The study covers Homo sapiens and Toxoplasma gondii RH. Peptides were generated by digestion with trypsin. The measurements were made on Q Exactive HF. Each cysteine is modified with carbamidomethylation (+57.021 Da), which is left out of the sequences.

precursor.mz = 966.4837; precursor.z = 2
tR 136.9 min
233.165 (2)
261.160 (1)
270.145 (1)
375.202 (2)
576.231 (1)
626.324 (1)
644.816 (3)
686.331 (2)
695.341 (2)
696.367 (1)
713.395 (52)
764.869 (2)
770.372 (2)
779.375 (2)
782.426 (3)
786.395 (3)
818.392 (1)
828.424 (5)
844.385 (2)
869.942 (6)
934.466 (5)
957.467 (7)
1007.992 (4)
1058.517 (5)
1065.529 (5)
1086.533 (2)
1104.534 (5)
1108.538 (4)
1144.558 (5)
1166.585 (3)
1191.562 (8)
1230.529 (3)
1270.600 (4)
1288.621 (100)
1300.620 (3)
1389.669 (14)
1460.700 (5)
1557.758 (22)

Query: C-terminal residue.
Residue: arginine (R).

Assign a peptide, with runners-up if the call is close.
FINPATPSFEDPQALER (99%)

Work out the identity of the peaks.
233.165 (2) a2
261.160 (1) b2
270.145 (1) internal-PAT
375.202 (2) b3
576.231 (1) internal-PSFED
626.324 (1) b6-H2O
644.816 (3) y11 2+
686.331 (2) y12-H2O 2+
695.341 (2) y12 2+
696.367 (1) y6-NH3
713.395 (52) y6
764.869 (2) unknown
770.372 (2) y14-H2O 2+
779.375 (2) y14 2+
782.426 (3) unknown
786.395 (3) unknown
818.392 (1) unknown
828.424 (5) b8
844.385 (2) unknown
869.942 (6) unknown
934.466 (5) unknown
957.467 (7) y8
1007.992 (4) unknown
1058.517 (5) unknown
1065.529 (5) unknown
1086.533 (2) b10-H2O
1104.534 (5) b10
1108.538 (4) unknown
1144.558 (5) unknown
1166.585 (3) unknown
1191.562 (8) y10
1230.529 (3) unknown
1270.600 (4) y11-H2O
1288.621 (100) y11
1300.620 (3) unknown
1389.669 (14) y12
1460.700 (5) y13
1557.758 (22) y14

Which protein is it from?
Eukaryotic translation initiation factor 3 subunit L (BN1205_020700, B9PFX5, Toxoplasma gondii), residues 436 to 452.

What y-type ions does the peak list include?
y6, y8, y10, y11, y12, y13 and y14.

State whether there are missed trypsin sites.
Count: 0.

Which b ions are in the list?
b2, b3, b8 and b10.